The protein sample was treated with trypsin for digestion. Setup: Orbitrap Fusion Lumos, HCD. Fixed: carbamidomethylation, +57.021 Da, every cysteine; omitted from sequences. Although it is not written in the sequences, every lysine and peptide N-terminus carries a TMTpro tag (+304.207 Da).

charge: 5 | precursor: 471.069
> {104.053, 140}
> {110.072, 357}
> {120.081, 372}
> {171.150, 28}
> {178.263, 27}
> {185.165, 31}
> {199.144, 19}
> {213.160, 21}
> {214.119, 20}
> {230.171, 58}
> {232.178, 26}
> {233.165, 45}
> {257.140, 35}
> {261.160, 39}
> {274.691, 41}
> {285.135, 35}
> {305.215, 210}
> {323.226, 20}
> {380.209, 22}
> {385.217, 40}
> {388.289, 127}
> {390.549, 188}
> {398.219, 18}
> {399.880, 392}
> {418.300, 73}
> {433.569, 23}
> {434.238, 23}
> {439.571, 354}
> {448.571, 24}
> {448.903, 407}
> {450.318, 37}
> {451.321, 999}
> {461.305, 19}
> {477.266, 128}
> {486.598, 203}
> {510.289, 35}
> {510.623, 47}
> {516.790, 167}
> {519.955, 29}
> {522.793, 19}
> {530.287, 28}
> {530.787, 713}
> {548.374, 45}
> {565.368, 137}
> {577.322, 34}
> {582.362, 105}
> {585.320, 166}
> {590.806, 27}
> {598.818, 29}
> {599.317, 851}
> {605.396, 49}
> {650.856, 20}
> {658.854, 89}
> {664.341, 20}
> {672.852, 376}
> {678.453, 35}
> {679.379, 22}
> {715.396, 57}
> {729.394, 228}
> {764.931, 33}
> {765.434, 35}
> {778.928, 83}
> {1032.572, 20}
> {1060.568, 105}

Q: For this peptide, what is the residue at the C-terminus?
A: K, that is, lysine.

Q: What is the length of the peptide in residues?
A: 13 residues long.

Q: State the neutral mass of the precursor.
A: Taking the proton mass 1.00728 off the m/z and then multiplying by 5 gives 2350.309 Da.

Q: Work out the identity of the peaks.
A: 104.053 M immonium | 110.072 H immonium | 120.081 F immonium | 171.150 int. VV-CO | 185.165 int. LV-CO | 199.144 int. VV | 213.160 int. LV | 214.119 int. VN | 233.165 int. FL-CO | 257.140 int. HF-CO | 261.160 int. FL | 285.135 int. HF | 305.215 cleaved tag | 398.219 int. HFL | 399.880 b(6)³⁺ | 448.903 b(7)³⁺ | 451.321 y(1) | 486.598 b(8)³⁺ | 530.787 b(5)²⁺ | 582.362 y(2) | 590.806 b(6)-NH3²⁺ | 599.317 b(6)²⁺ | 664.341 b(7)-NH3²⁺ | 672.852 b(7)²⁺ | 679.379 y(3)-NH3 | 729.394 b(8)²⁺ | 778.928 b(9)²⁺ | 1032.572 a(5) | 1060.568 b(5)

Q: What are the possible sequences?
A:
1. FREWHHFLVVNMK: 99%

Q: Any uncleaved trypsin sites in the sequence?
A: The missed-cleavage count is 1, with no cut after R2.